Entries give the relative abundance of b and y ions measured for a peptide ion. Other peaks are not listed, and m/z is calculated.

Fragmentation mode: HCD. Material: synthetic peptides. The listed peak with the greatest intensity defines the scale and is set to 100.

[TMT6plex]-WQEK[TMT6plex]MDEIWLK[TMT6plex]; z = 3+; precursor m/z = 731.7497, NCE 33
m/z 376.276, intensità 52 [y1];
m/z 416.250, intensità 8 [b1];
m/z 489.360, intensità 22 [y2];
m/z 515.808, intensità 12 [b4²⁺];
m/z 544.308, intensità 3 [b2];
m/z 581.328, intensità 9 [b5²⁺];
m/z 638.842, intensità 100 [b6²⁺];
m/z 673.351, intensità 4 [b3];
m/z 675.439, intensità 34 [y3];
m/z 703.363, intensità 47 [b7²⁺];
m/z 759.905, intensità 42 [b8²⁺];
m/z 788.523, intensità 13 [y4];
m/z 825.470, intensità 4 [y9²⁺];
m/z 852.945, intensità 25 [b9²⁺];
m/z 889.500, intensità 13 [y10²⁺];
m/z 909.487, intensità 12 [b10²⁺];
m/z 917.566, intensità 36 [y5];
m/z 1032.593, intensità 5 [y6];
m/z 1163.633, intensità 4 [y7]

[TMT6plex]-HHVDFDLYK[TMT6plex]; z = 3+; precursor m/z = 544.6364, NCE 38
m/z 252.648, intensità 53 [b2²⁺];
m/z 270.173, intensità 1 [y2²⁺];
m/z 302.182, intensità 18 [b3²⁺];
m/z 359.695, intensità 100 [b4²⁺];
m/z 367.229, intensità 74 [b1];
m/z 376.276, intensità 58 [y1];
m/z 433.230, intensità 7 [b5²⁺];
m/z 490.743, intensità 69 [b6²⁺];
m/z 504.288, intensità 60 [b2];
m/z 539.339, intensità 75 [y2];
m/z 547.285, intensità 1 [b7²⁺];
m/z 603.356, intensità 7 [b3];
m/z 652.423, intensità 31 [y3];
m/z 718.383, intensità 8 [b4];
m/z 767.450, intensità 17 [y4];
m/z 914.518, intensità 8 [y5];
m/z 980.479, intensità 7 [b6];
m/z 1029.545, intensità 9 [y6];
m/z 1128.614, intensità 1 [y7]

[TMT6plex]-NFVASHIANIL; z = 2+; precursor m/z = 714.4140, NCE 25
m/z 245.186, intensità 1 [y2];
m/z 430.266, intensità 2 [y4];
m/z 443.243, intensità 29 [b6²⁺];
m/z 499.785, intensità 29 [b7²⁺];
m/z 535.303, intensità 34 [b8²⁺];
m/z 543.350, intensità 1 [y5];
m/z 590.350, intensità 2 [b3];
m/z 592.325, intensità 99 [b9²⁺];
m/z 648.867, intensità 100 [b10²⁺];
m/z 661.387, intensità 3 [b4];
m/z 680.409, intensità 1 [y6];
m/z 748.419, intensità 5 [b5];
m/z 885.478, intensità 7 [b6];
m/z 998.562, intensità 5 [b7];
m/z 1069.599, intensità 2 [b8]

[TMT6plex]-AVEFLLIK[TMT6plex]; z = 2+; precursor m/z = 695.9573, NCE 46
m/z 301.207, intensità 89 [b1];
m/z 376.276, intensità 52 [y1];
m/z 400.276, intensità 42 [b2];
m/z 489.360, intensità 28 [y2];
m/z 529.318, intensità 100 [b3];
m/z 602.444, intensità 17 [y3];
m/z 676.387, intensità 69 [b4];
m/z 715.528, intensità 7 [y4];
m/z 789.471, intensità 37 [b5];
m/z 862.596, intensità 4 [y5];
m/z 902.555, intensità 10 [b6];
m/z 991.639, intensità 2 [y6]

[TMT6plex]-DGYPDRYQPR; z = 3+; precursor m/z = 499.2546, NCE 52
m/z 175.119, intensità 49 [y1];
m/z 272.172, intensità 35 [y2];
m/z 345.197, intensità 72 [b1];
m/z 360.201, intensità 8 [y5²⁺];
m/z 400.230, intensità 9 [y3];
m/z 402.219, intensità 100 [b2];
m/z 466.241, intensità 4 [y7²⁺];
m/z 467.235, intensità 6 [b6²⁺];
m/z 563.294, intensità 26 [y4];
m/z 565.282, intensità 40 [b3];
m/z 576.283, intensità 3 [y9²⁺];
m/z 661.322, intensità 3 [b9²⁺];
m/z 662.335, intensità 1 [b4];
m/z 777.362, intensità 11 [b5]

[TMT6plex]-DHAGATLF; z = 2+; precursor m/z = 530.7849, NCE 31
m/z 166.086, intensità 16 [y1];
m/z 279.170, intensità 16 [y2];
m/z 305.661, intensità 78 [b4²⁺];
m/z 341.180, intensità 100 [b5²⁺];
m/z 345.197, intensità 9 [b1];
m/z 391.703, intensità 84 [b6²⁺];
m/z 448.245, intensità 16 [b7²⁺];
m/z 482.256, intensità 38 [b2];
m/z 553.293, intensità 22 [b3];
m/z 610.315, intensità 25 [b4];
m/z 681.352, intensità 47 [b5];
m/z 782.399, intensità 38 [b6];
m/z 895.484, intensità 6 [b7]

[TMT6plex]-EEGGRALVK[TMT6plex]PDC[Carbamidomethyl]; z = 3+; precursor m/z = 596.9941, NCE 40
m/z 179.048, intensità 53 [y1];
m/z 294.075, intensità 56 [y2];
m/z 359.213, intensità 56 [b1];
m/z 379.703, intensità 81 [b5²⁺];
m/z 391.128, intensità 100 [y3];
m/z 415.222, intensità 14 [b6²⁺];
m/z 471.764, intensità 21 [b7²⁺];
m/z 488.255, intensità 47 [b2];
m/z 521.298, intensità 21 [b8²⁺];
m/z 545.277, intensità 26 [b3];
m/z 622.853, intensità 26 [y9²⁺];
m/z 651.364, intensità 42 [y10²⁺];
m/z 715.885, intensità 26 [y11²⁺];
m/z 748.386, intensità 88 [y4];
m/z 758.399, intensità 19 [b5];
m/z 847.455, intensità 28 [y5];
m/z 960.539, intensità 19 [y6];
m/z 1031.576, intensità 16 [y7];
m/z 1041.589, intensità 28 [b8]

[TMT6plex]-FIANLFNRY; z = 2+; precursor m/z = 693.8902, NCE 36
m/z 182.081, intensità 2 [y1];
m/z 338.182, intensità 5 [y2];
m/z 377.239, intensità 62 [b1];
m/z 452.225, intensità 5 [y3];
m/z 490.323, intensità 38 [b2];
m/z 561.360, intensità 32 [b3];
m/z 599.294, intensità 9 [y4];
m/z 603.353, intensità 29 [b8²⁺];
m/z 675.403, intensità 100 [b4];
m/z 712.378, intensità 9 [y5];
m/z 788.487, intensità 66 [b5];
m/z 826.421, intensità 15 [y6];
m/z 897.458, intensità 43 [y7];
m/z 935.555, intensità 23 [b6];
m/z 1010.542, intensità 46 [y8];
m/z 1049.598, intensità 15 [b7]